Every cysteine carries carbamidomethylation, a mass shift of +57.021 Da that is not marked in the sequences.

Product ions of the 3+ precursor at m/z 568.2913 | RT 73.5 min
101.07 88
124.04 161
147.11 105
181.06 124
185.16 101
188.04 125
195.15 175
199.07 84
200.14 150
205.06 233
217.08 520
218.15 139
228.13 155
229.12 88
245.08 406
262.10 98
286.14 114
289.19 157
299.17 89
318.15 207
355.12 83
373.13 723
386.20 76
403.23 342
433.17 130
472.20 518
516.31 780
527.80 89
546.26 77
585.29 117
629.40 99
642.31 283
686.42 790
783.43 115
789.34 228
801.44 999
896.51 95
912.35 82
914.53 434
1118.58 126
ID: DEQVIGM(ox)IDGILNAAK
P(correct): 0.99
PTMs: oxidation on M7
Theoretical neutral mass: 1701.8607 Da
Share of listed intensity explained: 88%
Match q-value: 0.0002
Protein: H(2)/formate:CoB-CoM heterodisulfide,ferredoxin reductase subunit A (hdrA, Q6LWL2)
Neutral mass: 1701.852 Da
Peak assignments:
147.11 y1
218.15 y2
289.19 y3
403.23 y4
516.31 y5
629.40 y6
686.42 y7
801.44 y8
914.53 y9
1118.58 y11
245.08 b2
373.13 b3
472.20 b4
585.29 b5
642.31 b6
789.34 b7
200.14 y2-H2O
386.20 y4-NH3
783.43 y8-H2O
896.51 y9-H2O
355.12 b3-H2O
217.08 a2
205.06 internal GM(ox)
228.13 internal QV
229.12 internal ID
286.14 internal IDG
299.17 internal LNA
318.15 internal IGM(ox)
433.17 internal GM(ox)ID
101.07 immonium Q

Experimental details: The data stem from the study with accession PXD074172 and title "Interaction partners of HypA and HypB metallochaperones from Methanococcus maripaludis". Species sampled: Methanococcus maripaludis. Recorded for this sample: material: Strep-Tactin affinity-purified protein complexes. The peptides result from digestion with trypsin. The measurements were made on Orbitrap Fusion Lumos.